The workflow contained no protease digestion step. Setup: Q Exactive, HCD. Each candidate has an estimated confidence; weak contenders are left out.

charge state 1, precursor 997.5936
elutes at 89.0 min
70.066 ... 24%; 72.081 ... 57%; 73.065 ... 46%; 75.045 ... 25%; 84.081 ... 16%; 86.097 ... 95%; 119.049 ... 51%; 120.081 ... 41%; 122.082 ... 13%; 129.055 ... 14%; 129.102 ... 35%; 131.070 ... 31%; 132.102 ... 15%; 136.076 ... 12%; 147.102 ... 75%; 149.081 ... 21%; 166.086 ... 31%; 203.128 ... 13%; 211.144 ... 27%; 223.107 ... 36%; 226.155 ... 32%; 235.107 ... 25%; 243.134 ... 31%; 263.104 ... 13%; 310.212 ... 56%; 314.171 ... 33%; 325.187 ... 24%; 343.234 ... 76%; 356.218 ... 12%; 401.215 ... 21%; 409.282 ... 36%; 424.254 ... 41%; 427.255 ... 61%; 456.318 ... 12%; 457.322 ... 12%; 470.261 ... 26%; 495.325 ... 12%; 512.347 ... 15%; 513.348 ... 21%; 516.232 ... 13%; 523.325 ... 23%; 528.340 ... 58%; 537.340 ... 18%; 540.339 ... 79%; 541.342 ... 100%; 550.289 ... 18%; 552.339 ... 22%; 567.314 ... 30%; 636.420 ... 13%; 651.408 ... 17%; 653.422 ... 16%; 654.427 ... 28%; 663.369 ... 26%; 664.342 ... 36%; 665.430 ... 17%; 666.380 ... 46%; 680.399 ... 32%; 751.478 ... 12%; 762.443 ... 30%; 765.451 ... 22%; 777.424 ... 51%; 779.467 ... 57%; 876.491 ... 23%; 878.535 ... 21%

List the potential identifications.
LEINPLVVT
Probability: 0.99

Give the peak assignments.
70.066 (immonium P), 72.081 (immonium V), 86.097 (immonium L/I), 243.134 (b2), 310.212 (int PLV), 325.187 (int INP), 356.218 (b3), 409.282 (int PLVV), 424.254 (int NPLV), 470.261 (b4), 528.340 (y5), 550.289 (b5-NH3), 567.314 (b5), 663.369 (b6-NH3), 680.399 (b6), 762.443 (b7-NH3), 779.467 (b7), 878.535 (b8)

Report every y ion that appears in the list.
y5.

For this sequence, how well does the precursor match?
By calculation the m/z is 997.5928, which means an error of +0.8 ppm.

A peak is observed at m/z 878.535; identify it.
That's b8 at m/z 878.535, in other words the first 8 residues (LEINPLVV), charge 1+.

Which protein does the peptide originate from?
ATP-citrate synthase (ACLY, P53396), residues 200 to 208.